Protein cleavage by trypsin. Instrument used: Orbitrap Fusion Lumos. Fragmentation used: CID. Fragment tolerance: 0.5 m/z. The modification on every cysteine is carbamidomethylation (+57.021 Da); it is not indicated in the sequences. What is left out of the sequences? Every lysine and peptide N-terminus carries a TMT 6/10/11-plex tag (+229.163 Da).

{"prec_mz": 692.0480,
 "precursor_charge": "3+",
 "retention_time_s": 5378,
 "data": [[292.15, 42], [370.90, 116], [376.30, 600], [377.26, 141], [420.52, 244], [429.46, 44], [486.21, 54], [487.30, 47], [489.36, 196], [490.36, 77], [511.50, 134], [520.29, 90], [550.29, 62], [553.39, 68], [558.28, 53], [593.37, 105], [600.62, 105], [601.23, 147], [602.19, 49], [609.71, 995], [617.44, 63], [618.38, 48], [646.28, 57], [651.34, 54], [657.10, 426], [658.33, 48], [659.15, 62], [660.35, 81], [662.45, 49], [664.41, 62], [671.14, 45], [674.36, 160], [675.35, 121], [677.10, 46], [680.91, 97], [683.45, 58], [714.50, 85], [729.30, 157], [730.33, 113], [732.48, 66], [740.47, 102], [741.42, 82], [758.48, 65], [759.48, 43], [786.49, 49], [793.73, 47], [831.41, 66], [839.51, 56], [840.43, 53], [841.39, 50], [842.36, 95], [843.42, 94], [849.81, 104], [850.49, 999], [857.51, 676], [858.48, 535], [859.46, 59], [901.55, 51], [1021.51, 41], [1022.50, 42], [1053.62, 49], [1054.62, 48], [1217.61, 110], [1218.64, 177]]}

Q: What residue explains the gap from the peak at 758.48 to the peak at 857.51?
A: The separation is 99.03, consistent with valine (V) at residue mass 99.07.

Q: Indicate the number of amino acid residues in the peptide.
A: 14 residues long.

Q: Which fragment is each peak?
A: 376.30 y1 +K | 489.36 y2 +L | 617.44 y3 +Q | 732.48 y4 +D | 1021.51 y6 +CE | 511.50 y6++ | 1217.61 y8 +PV | 609.71 y8++ | 558.28 b3 +QEA | 758.48 b5 +VT | 857.51 b6 +V | 1053.62 b8 +PV | 729.30 b11++ +CED | 714.50 y4-H2O | 740.47 b5-H2O | 839.51 b6-H2O | 849.81 b13++ or y13-H2O++ | 377.26 y1 isotope | 490.36 y2 isotope

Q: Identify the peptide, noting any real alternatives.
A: QEAVTVPVCEDQLK
Match confidence: almost certain, 99%